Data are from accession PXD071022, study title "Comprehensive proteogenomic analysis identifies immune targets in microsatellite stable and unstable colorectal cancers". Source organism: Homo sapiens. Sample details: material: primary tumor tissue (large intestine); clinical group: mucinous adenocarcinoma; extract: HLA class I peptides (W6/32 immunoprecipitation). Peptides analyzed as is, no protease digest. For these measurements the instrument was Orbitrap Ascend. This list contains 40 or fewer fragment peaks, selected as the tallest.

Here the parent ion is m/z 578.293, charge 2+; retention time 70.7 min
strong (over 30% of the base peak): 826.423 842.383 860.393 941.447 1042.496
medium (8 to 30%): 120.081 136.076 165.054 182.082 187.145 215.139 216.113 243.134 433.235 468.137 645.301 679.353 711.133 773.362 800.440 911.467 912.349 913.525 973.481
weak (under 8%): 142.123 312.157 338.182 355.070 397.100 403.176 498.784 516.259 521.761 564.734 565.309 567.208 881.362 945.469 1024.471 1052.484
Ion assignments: 182.082 [y1], 338.182 [y2], 565.309 [y4], 679.353 [y5], 826.423 [y6], 941.447 [y7], 1042.496 [y8], 215.139 [b2], 312.157 [b3-18], 187.145 [a2], 120.081 [imm(F)], 136.076 [imm(Y)]
Candidates, best first:
  ITDFNNIRY (secure, 99%)
Modified residues: none; Matched intensity: 49%; Bond coverage: 7 of 8; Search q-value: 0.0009; From protein: Probable maltase-glucoamylase 2 (MGAM2, Q2M2H8); Position in protein: 141-149; Taxon: Homo sapiens; Residues the ladder does not order: N6-I7